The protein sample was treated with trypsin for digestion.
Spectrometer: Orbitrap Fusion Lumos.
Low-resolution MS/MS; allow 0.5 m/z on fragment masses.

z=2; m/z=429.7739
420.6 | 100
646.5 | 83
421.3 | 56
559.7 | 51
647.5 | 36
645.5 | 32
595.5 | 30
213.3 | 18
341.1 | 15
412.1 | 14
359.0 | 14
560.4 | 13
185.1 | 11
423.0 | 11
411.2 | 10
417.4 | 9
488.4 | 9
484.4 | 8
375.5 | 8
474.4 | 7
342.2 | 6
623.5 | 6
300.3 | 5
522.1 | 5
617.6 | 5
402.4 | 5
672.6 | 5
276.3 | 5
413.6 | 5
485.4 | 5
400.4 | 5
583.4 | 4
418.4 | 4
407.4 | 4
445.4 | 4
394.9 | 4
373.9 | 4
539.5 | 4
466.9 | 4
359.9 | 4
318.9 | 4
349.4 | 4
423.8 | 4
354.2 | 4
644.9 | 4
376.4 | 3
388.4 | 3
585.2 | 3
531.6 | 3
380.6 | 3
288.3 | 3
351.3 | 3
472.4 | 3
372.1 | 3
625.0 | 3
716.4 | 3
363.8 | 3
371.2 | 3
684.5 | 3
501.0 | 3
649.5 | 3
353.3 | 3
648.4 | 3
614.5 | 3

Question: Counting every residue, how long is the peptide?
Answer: Residues: 8.

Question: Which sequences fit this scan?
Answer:
1. VLSAIVTR [near certain]

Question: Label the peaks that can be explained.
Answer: 185.1 a2 | 213.3 b2 | 276.3 y2 | 300.3 b3 | 353.3 b4-H2O | 375.5 y3 | 420.6 prec-H2O++ | 484.4 b5 | 488.4 y4 | 646.5 y6 | 647.5 y6 iso1 | 684.5 b7

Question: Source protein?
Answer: Uncharacterized protein (SELMODRAFT_233891, D8SFH3), residues 571 to 578 (not unique: other genes encoding it, 1).